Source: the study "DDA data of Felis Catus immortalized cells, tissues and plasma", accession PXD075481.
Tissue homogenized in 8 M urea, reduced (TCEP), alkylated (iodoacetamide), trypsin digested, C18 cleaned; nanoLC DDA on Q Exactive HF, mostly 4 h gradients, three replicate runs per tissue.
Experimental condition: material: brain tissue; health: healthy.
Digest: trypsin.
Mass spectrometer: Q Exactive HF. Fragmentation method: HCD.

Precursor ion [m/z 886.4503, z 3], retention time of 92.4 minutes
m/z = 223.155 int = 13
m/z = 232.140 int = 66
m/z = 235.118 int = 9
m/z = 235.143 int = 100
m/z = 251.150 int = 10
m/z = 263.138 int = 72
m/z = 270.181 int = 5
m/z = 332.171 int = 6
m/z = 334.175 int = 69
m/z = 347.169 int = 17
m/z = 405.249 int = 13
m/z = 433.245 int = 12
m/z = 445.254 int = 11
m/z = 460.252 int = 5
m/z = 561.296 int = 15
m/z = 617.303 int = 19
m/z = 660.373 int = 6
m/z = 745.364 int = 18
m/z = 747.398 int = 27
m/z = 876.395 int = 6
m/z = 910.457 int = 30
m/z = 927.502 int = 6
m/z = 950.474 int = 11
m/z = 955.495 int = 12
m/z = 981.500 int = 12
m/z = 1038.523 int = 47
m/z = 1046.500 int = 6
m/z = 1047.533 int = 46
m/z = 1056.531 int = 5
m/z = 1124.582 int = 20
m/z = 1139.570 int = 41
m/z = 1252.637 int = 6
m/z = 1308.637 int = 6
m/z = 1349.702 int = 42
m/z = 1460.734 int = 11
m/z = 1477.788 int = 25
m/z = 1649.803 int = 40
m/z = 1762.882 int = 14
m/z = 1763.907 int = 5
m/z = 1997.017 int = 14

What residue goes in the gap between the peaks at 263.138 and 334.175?
With a residue mass of 71.037, alanine (A) matches the gap of 71.037.

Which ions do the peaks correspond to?
HI-CO internal = 223.155, y2 = 232.140, PH internal = 235.118, a2 = 235.143, HI internal = 251.150, b2 = 263.138, VAV internal = 270.181, PPH internal = 332.171, b3 = 334.175, y3 = 347.169, a4 = 405.249, b4 = 433.245, PPHI internal = 445.254, y4 = 460.252, y5 = 561.296, PPHIGD internal = 617.303, y6 = 660.373, y7 = 747.398, y8 = 910.457, y18²⁺ = 950.474, y9 = 981.500, y10 = 1038.523, y20²⁺ = 1047.533, y11 = 1139.570, y12 = 1252.637, b12 = 1308.637, y13 = 1349.702, y14-NH3 = 1460.734, y14 = 1477.788, y16 = 1649.803, y17 = 1762.882, y19 = 1997.017

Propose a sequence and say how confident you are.
YVAVMPPHIGDQPLTGAYSVTLDGR - 0.99

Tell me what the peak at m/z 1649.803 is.
m/z 1649.803 is y16: the last 16 residues (GDQPLTGAYSVTLDGR), charge 1+.

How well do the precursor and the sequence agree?
Against the calculated m/z of 886.4513, the error is -1.1 ppm.

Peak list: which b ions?
b2, b3, b4 and b12.

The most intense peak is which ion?
The identity of the m/z 235.143 peak is a2: the first 2 residues (YV), charge 1+, minus CO.